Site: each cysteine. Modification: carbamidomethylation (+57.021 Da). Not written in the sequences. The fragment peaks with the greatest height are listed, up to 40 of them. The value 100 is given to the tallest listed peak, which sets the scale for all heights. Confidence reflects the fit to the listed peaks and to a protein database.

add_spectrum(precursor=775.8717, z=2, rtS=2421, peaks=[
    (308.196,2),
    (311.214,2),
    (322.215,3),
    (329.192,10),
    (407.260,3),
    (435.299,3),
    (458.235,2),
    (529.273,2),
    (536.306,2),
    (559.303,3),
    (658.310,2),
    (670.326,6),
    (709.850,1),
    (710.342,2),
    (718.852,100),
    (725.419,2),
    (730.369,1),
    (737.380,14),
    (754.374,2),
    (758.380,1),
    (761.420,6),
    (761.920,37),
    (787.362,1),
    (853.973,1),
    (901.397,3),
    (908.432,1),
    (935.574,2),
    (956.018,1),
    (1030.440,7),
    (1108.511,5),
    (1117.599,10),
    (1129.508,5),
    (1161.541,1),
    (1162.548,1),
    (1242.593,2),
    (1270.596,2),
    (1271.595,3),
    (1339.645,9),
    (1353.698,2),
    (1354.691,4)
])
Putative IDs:
- (+43.01)-APPLVENEEAEPGR: confident
PTMs: carbamylation on the N-terminus | Precursor mass error: -5.4 ppm | Matched intensity: 59% | Backbone bonds with an ion: 11 of 13 | Protein match: PDZ domain-containing protein GIPC1 (GIPC1, O14908) | Residues: 11-24 | Residues whose order the peaks leave open: P12-R14
Peak annotations:
int(PPL) 308.196
y3 329.192
y4 458.235
y5 529.273
int(PPLVE) 536.306
y6 658.310
y12++ 670.326
y13-H2O++ 709.850
y13-NH3++ 710.342
y13++ 718.852
y7 787.362
y8 901.397
y9 1030.440
y10 1129.508
y11 1242.593
y12 1339.645

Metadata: This sample is of Homo sapiens origin. Recorded for this sample: strain: BT-474; material: cultured breast cancer cells; extract: full proteome, hydrophilic strong anion exchange fractionation; fraction: 15. Proteins were cut into peptides with trypsin. The data were collected using HCD fragmentation.